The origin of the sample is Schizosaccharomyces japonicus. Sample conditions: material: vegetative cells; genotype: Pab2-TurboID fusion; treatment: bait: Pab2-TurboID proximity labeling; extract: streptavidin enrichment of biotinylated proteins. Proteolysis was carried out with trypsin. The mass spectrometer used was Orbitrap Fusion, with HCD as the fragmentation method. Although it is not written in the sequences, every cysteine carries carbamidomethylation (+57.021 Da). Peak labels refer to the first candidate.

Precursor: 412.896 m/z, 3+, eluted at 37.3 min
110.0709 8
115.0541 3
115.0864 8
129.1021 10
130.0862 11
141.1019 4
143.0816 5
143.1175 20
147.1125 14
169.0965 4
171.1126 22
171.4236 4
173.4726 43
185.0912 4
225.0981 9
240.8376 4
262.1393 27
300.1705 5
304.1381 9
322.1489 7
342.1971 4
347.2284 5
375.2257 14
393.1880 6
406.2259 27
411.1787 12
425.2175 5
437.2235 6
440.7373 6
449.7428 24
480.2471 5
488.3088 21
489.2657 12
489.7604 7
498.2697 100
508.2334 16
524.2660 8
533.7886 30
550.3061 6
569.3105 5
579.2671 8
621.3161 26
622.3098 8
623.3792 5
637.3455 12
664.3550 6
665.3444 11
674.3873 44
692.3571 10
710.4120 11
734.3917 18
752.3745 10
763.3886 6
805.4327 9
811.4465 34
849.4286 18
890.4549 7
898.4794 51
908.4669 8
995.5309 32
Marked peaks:
* 147.1125 = y1 +K
* 262.1393 = y2 +D
* 375.2257 = y3 +L
* 488.3088 = y4 +L
* 674.3873 = y5 +W
* 811.4465 = y6 +H
* 406.2259 = y6^2
* 898.4794 = y7 +S
* 449.7428 = y7^2
* 995.5309 = y8 +P
* 498.2697 = y8^2
* 533.7886 = y9^2 +A
* 569.3105 = y10^2 +A
* 171.1126 = b2 +VA
* 129.1021 = y1-H2O
* 130.0862 = y1-NH3
* 440.7373 = y7-H2O^2
* 489.2657 = y8-H2O^2
* 489.7604 = y8-NH3^2
* 143.1175 = a2
* 115.0864 = int(AA-CO)
* 141.1019 = int(AP-CO)
* 143.0816 = int(AA)
* 169.0965 = int(AP)
* 185.0912 = int(PS)
* 225.0981 = int(SH)
* 300.1705 = int(WL)
* 304.1381 = int(PSH-H2O)
* 322.1489 = int(PSH)
* 393.1880 = int(APSH)
* 411.1787 = int(SHW)
* 508.2334 = int(PSHW)
* 621.3161 = int(PSHWL)
* 110.0709 = Imm-H
Call: VAAPSHWLLDK
Est. probability: 0.99
Modifications: none
Elemental formula: C58H89N15O15
Theoretical neutral mass: 1235.6663 Da
Explained intensity: 73%
Residues the ladder does not order: none